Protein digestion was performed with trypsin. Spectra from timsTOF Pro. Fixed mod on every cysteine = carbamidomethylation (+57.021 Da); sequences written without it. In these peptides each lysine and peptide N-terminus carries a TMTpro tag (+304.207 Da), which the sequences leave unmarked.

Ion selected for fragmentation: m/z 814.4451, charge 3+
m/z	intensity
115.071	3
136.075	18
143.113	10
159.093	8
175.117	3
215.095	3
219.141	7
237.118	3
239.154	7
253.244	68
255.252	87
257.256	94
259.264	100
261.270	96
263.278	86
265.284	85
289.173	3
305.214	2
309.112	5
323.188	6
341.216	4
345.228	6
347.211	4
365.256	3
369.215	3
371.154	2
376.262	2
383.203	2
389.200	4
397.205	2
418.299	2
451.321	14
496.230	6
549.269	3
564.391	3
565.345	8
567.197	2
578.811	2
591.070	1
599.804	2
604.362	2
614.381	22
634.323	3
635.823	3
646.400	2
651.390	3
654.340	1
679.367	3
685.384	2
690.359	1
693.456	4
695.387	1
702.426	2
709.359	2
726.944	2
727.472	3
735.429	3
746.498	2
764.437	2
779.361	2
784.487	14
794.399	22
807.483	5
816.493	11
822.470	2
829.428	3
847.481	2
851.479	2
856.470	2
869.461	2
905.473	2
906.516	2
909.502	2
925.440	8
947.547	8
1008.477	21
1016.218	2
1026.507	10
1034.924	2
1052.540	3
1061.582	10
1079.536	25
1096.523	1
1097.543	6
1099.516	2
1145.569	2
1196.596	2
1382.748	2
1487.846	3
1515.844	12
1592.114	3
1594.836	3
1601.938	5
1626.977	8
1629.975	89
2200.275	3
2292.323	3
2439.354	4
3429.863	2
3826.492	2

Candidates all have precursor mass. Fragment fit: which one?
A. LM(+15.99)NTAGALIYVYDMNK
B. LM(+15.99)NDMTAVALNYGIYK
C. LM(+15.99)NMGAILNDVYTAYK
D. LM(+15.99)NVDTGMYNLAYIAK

Select B (LM(+15.99)NDMTAVALNYGIYK). Totals of matched b and y ions: 4 for A, 14 for B, 5 for C and 4 for D.

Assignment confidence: near certain, 99%
Annotated peaks: y1 +K (451.321) | y2 +Y (614.381) | y3 +I (727.472) | y4 +G (784.487) | y5 +Y (947.547) | y6 +N (1061.582) | b1 +L (418.299) | b2 +M(+15.99) (565.345) | b3 +N (679.367) | b4 +D (794.399) | b5 +M (925.440) | b6 +T (1026.507) | b7 +A (1097.543) | b8 +V (1196.596) | b6-H2O (1008.477) | b7-H2O (1079.536) | a3 (651.390) | immonium Y (136.075) | cleaved tag (305.214)